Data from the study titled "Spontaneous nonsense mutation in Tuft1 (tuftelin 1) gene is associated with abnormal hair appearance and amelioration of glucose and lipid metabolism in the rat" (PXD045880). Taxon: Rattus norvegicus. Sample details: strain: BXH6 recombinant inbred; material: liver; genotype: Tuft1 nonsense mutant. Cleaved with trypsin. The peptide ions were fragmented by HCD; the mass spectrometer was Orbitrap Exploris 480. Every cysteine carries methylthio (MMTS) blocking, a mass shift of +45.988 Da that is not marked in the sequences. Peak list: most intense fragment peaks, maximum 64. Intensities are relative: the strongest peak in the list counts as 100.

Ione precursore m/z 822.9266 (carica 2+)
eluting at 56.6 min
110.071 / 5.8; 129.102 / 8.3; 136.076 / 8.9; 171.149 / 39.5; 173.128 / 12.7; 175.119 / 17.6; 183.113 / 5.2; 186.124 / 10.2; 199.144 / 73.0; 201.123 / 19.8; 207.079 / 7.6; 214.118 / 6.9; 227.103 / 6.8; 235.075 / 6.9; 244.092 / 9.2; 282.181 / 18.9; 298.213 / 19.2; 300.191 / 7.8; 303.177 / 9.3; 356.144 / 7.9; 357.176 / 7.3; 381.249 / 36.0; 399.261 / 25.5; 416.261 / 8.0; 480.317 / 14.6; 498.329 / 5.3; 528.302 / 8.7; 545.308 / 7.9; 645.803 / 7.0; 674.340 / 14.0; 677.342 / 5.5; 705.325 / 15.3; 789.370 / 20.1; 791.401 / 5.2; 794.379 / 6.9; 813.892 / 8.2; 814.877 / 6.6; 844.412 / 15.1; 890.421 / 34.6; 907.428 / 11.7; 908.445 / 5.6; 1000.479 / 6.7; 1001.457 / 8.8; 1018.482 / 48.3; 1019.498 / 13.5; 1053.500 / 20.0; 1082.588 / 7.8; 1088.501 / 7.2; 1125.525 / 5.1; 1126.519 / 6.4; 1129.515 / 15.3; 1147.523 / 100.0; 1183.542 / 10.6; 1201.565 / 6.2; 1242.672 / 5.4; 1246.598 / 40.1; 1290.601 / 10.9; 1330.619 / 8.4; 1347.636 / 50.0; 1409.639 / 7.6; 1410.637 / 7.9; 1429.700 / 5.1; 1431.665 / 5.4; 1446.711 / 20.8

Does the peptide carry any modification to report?
No.

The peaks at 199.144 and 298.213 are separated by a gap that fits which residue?
The peaks are 99.069 apart, matching valine (V) with residue mass 99.068.

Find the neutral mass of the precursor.
1643.839 Da = 2 × (m/z − 1.00728).

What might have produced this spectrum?
VVVTVEQTDEELQR
Match confidence: 0.99

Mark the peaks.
{"1147.523": "y9+", "199.144": "b2+", "1347.636": "y11+", "1018.482": "y8+", "1246.598": "y10+", "171.149": "a2+", "381.249": "b4-H2O+", "890.421": "y7+", "399.261": "b4+", "1446.711": "y12+", "789.370": "y6+", "201.123": "VT internal", "298.213": "b3+", "282.181": "VVT-H2O internal", "175.119": "y1+", "1129.515": "y9-H2O+", "480.317": "b5-H2O+", "674.340": "y5+", "173.128": "VT-CO internal", "303.177": "y2+", "1001.457": "y8-NH3+", "1330.619": "y11-NH3+", "416.261": "y3+", "545.308": "y4+", "300.191": "VVT internal", "357.176": "VEQ internal", "1000.479": "y8-H2O+", "498.329": "b5+", "183.113": "VT-H2O internal"}